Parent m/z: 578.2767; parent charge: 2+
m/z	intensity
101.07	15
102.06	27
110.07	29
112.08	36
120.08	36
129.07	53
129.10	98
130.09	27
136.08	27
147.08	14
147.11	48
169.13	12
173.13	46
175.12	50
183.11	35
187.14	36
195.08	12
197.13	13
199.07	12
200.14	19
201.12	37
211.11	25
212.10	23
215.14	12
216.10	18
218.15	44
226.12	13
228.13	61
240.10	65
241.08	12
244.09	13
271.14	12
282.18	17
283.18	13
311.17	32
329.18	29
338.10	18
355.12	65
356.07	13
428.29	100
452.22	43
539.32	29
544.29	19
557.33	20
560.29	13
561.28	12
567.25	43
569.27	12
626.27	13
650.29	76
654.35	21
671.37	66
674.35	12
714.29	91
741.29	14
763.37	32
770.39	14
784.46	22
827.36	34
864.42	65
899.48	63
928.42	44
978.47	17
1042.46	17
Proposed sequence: LNTIM[Oxidation]DYNR (99%)
Molecular formula: C48H78N14O17S; Matched intensity: 35%; Cleavages seen: 7 of 8; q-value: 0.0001; Stretches of unproven order: Y7-N8
Assignments:
- y1, 175.12
- y3, 452.22
- y4, 567.25
- y5, 714.29
- y6, 827.36
- y7, 928.42
- y8, 1042.46
- b2, 228.13
- b3, 329.18
- y5-CH4SO, 650.29
- y6-CH4SO, 763.37
- y7-CH4SO, 864.42
- y8-CH4SO, 978.47
- b2-NH3, 211.11
- b3-H2O, 311.17
- a2, 200.14
- prec-H2O(2+), 569.27
- immonium Y, 136.08

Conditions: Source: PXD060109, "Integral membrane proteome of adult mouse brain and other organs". Taxonomy: Mus musculus. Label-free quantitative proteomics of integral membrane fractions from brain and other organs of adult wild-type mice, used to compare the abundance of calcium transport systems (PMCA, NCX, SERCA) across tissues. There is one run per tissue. Experimental condition: genotype: wild type; material: intestine; extract: integral membrane fraction (carbonate-extracted); time: adult. Digestion protease: trypsin.